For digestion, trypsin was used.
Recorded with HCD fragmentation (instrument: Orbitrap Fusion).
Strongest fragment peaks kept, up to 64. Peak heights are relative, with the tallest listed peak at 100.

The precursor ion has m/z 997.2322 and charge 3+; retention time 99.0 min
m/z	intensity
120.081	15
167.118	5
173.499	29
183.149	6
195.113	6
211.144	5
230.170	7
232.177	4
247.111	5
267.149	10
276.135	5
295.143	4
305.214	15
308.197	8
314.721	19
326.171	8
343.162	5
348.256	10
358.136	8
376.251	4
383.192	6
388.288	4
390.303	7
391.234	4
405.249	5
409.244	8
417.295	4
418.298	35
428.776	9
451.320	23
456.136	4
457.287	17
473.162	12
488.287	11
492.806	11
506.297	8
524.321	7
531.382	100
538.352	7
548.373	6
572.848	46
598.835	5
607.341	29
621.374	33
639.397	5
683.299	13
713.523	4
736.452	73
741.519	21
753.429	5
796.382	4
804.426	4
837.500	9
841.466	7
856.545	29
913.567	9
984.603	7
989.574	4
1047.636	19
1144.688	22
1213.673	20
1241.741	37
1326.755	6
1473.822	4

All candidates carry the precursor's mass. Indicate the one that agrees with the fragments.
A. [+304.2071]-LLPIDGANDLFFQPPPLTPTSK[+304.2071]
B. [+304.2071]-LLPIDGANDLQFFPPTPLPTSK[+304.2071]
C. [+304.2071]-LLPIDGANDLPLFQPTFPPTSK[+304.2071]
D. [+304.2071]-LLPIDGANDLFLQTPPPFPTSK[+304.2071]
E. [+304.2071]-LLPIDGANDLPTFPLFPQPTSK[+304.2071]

A: [+304.2071]-LLPIDGANDLFFQPPPLTPTSK[+304.2071]. Matches (b and y ions) = 20 for A, 18 for B, 12 for C, 13 for D and 12 for E.

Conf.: firm
Peak assignments: 120.081 is Imm-F | 167.118 is int. PP-CO | 183.149 is int. LP-CO | 195.113 is int. PP | 211.144 is int. LP | 267.149 is int. FF-CO | 276.135 is int. FQ | 295.143 is int. FF | 305.214 is whole tag | 308.197 is int. PPL | 326.171 is int. PID | 343.162 is int. NDL | 358.136 is int. DGAN | 383.192 is int. PIDG | 390.303 is a1 | 405.249 is int. PPPL | 409.244 is int. PPLT | 418.298 is b1 | 451.320 is y1 | 506.297 is int. PPPLT | 524.321 is y7++ | 531.382 is b2 | 538.352 is y2 | 572.848 is y8++ | 607.341 is int. PPLTPT | 621.374 is y9++ | 639.397 is y3 | 713.523 is a4 | 736.452 is y4 | 741.519 is b4 | 837.500 is y5 | 856.545 is b5 | 913.567 is b6 | 984.603 is b7 | 1047.636 is y7 | 1144.688 is y8 | 1213.673 is b9 | 1241.741 is y9 | 1326.755 is b10 | 1473.822 is b11